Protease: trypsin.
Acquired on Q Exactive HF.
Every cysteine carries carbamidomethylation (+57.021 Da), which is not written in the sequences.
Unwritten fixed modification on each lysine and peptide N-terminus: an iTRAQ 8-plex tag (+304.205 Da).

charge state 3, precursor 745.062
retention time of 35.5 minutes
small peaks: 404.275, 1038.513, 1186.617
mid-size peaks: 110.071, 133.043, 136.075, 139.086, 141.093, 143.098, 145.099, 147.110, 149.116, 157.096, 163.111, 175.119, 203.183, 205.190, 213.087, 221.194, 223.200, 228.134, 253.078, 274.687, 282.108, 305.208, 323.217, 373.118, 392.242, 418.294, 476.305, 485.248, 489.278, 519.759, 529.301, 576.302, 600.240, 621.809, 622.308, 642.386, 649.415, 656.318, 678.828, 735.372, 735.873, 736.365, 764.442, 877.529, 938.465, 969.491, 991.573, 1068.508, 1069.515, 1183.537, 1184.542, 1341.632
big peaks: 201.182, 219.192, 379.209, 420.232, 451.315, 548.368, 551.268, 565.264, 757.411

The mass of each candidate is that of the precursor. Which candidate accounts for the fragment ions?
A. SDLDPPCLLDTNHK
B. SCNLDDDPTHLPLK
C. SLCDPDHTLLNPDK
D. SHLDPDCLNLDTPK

D. b and y ions with a match: 3 for A, 2 for B, 3 for C and 18 for D.

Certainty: 99%
Peak labels: y2 (548.368), b4 (757.411), y1 (451.315), b7++ (565.264), b4++ (379.209), b6++ (485.248), b9++ (678.828), y4 (764.442), y2++ (274.687), y3 (649.415), b3 (642.386), b2 (529.301), int. PDC (373.118), immonium H (110.071), b6 (969.491), b1 (392.242), b10++ iso1 (735.873), int. PDCLN (600.240), int. DP (213.087), immonium C(cam) (133.043), int. LN (228.134), y5 (877.529), y6 (991.573), b8++ (621.809), b10++ (735.372)